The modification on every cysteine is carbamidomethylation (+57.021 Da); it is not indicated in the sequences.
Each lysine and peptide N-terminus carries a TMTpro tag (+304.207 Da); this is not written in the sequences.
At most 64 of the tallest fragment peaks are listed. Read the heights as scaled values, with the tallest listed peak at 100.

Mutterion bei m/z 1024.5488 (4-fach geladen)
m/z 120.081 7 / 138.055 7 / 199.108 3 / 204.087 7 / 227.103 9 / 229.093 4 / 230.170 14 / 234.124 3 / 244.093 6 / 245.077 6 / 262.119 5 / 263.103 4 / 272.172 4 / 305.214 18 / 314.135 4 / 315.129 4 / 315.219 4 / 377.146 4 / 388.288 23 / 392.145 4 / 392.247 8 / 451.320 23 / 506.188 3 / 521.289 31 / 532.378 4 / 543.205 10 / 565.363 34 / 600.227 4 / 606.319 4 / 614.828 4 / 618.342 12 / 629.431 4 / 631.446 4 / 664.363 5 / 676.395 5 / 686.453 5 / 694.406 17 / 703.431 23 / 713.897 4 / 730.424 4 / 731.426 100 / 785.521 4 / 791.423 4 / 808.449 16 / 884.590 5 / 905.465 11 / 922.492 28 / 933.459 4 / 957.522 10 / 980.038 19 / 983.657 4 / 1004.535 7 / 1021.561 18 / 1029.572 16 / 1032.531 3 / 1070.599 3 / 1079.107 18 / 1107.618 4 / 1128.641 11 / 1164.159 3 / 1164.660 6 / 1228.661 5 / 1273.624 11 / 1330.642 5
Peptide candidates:
- SEPIPESNDGPVKVVVAENFDEIVNNENK | 0.99
Formula: C161[13C]21H291N39[15N]6O60 | Theoretical neutral mass: 4094.1630 Da | Precursor error: +0.8 ppm | Explained intensity: 84% | From protein: Protein disulfide-isomerase A3 (PDIA3, P30101) | Protein positions: 367-395 | Stretches of unproven order: P5-E6, S7-D9, P11-K13, E18-I23
Fragment annotation: b4 731.426, y2 565.363, b2 521.289, y5 922.492, y1 451.320, a4 703.431, b13++ 980.038, y6 1021.561, whole tag 305.214, b15++ 1079.107, y3 694.406, b14++ 1029.572, y4 808.449, b3 618.342, y5-NH3 905.465, b9 1273.624, b16++ 1128.641, internal PESND 543.205, b6 957.522, internal EP 227.103, b1 392.247, y6-NH3 1004.535, immonium F 120.081, internal DE 245.077, internal EN 244.093, b17++ isotope 1164.660, b10 1330.642, internal NF 262.119, internal GPVK 686.453, y3-H2O 676.395, internal PES 314.135, internal PESNDG 600.227, internal NFD 377.146, internal PVK 629.431, y4-NH3 791.423, internal NN 229.093, internal FD 263.103, internal AEN 315.129, internal FDE 392.145, internal VK 532.378, internal VKV 631.446, internal NF-CO 234.124, internal EP-CO 199.108, internal ENFD 506.188, b17++ 1164.159, b15-NH3++ 1070.599

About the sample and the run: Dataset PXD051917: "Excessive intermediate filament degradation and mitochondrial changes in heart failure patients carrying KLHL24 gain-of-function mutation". Organism of origin: Homo sapiens. The digesting enzyme was trypsin. Peptides were fragmented with HCD and the spectra were recorded on Orbitrap Exploris 480.